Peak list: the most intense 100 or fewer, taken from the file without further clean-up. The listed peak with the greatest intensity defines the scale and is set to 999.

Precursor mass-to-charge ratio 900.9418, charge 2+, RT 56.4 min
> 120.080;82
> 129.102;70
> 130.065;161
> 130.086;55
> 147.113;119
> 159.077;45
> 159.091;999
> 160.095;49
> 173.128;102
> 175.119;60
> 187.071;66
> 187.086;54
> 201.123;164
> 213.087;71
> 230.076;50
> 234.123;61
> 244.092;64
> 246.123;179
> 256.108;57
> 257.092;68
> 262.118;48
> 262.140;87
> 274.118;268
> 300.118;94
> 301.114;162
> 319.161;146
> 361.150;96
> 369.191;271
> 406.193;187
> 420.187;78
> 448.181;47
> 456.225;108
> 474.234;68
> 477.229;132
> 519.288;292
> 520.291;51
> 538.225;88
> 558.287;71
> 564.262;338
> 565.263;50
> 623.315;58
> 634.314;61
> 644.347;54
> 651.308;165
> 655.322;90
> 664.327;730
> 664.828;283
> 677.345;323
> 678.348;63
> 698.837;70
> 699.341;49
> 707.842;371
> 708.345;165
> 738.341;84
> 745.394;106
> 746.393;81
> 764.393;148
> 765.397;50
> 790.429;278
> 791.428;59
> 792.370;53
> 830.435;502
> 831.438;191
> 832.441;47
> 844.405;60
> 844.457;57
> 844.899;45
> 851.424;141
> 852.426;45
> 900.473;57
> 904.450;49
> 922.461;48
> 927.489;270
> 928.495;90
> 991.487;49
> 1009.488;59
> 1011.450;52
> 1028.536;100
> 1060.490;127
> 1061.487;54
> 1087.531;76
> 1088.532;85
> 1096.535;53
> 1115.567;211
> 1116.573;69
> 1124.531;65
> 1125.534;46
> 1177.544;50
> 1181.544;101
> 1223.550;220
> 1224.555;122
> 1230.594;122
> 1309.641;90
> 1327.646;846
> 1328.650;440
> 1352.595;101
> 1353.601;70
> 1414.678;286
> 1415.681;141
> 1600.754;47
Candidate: ISWSPDSTHLLSASGDK
ID confidence: near certain, 99%
Formula: C78H121N21O28
Error: +0.0 ppm
Explained intensity: 69%
Source protein: WD repeat-containing protein 1 (WDR1, O75083)
Position in protein: 240-256
Species: Homo sapiens
Neutral mass: 1799.869 Da
Stretches of unproven order: none
Fragment ions: 129.102 y1-H2O | 130.086 y1-NH3 | 147.113 y1 | 159.077 int(SA) | 159.091 imm(W) | 160.095 imm(W) 13C | 173.128 a2 | 201.123 b2 | 213.087 int(PD) | 246.123 int(SW-CO) | 256.108 int(SW-H2O) | 262.140 y2 | 274.118 int(SW) | 300.118 int(SPD) | 319.161 y3 | 361.150 int(SWS) | 369.191 b3-H2O | 406.193 y4 | 456.225 b4-H2O | 474.234 b4 | 477.229 y5 | 538.225 int(PDSTH) | 558.287 y11++ | 564.262 y6 | 565.263 y6 13C | 651.308 int(PDSTHL) | 655.322 y13-H2O++ | 664.327 y13++ | 664.828 y13++ 13C | 677.345 y7 | 678.348 y7 13C | 698.837 y14-H2O++ | 699.341 y14-H2O++ 13C | 707.842 y14++ | 708.345 y14++ 13C | 790.429 y8 | 791.428 y8 13C | 792.370 y15-NH3++ | 844.405 y16++ | 844.899 y16++ 13C | 927.489 y9 | 928.495 y9 13C | 1011.450 b9 | 1028.536 y10 | 1096.535 a10 | 1115.567 y11 | 1116.573 y11 13C | 1124.531 b10 | 1125.534 b10 13C | 1230.594 y12 | 1309.641 y13-H2O | 1327.646 y13 | 1328.650 y13 13C | 1414.678 y14 | 1415.681 y14 13C | 1600.754 y15

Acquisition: The sample analysed here came from Homo sapiens. Recorded for this sample: clinical group: histologically normal; time: adult; material: B cells; extract: basic reversed-phase peptide fractionation; method: basic reversed-phase fractionation, LTQ Orbitrap Elite; fraction: 18. The data were collected using HCD fragmentation.